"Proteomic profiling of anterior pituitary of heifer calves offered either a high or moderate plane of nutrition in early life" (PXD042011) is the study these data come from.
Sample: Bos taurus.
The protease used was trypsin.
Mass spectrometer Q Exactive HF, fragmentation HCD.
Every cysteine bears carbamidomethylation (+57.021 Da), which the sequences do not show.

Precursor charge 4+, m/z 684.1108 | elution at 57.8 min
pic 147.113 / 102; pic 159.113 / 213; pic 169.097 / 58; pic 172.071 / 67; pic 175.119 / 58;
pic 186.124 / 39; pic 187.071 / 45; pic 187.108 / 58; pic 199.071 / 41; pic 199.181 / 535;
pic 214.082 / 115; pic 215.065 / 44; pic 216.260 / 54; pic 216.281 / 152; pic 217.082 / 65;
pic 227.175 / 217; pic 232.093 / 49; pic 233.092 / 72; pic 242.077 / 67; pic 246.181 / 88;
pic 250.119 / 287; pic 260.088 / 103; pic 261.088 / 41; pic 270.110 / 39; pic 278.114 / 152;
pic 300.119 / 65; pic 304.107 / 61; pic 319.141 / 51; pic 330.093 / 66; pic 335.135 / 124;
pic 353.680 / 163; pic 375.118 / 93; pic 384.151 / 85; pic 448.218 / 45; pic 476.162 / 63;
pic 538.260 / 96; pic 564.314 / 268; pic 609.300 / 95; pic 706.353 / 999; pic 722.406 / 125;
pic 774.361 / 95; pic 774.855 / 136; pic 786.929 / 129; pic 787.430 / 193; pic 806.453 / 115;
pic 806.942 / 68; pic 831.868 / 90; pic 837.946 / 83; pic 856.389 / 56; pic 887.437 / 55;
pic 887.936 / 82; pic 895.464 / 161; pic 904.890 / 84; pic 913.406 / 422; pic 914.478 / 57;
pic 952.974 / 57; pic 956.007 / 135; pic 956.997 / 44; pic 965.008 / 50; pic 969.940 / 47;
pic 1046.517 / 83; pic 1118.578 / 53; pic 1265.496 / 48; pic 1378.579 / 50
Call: KVNVTVDYIRPASPATDTVPAFSER [0.90]
PTMs: none
Molecular formula: C121H193N33O39
Monoisotopic mass: 2732.4133 Da
Precursor mass error: +0.3 ppm
Cleavages seen: 8 of 24
From protein: Staphylococcal nuclease domain-containing protein 1 (SND1, Q863B3)
Location: 414-438
Species: Bos taurus
Neutral mass: 2732.414 Da
Fragment assignments:
mz,ion
175.119,y1
538.260,y4
609.300,y5
706.353,y6
353.680,y6^2
722.406,b13^2
806.453,b15^2
914.478,b17^2
965.008,b18^2
956.007,b18-H2O^2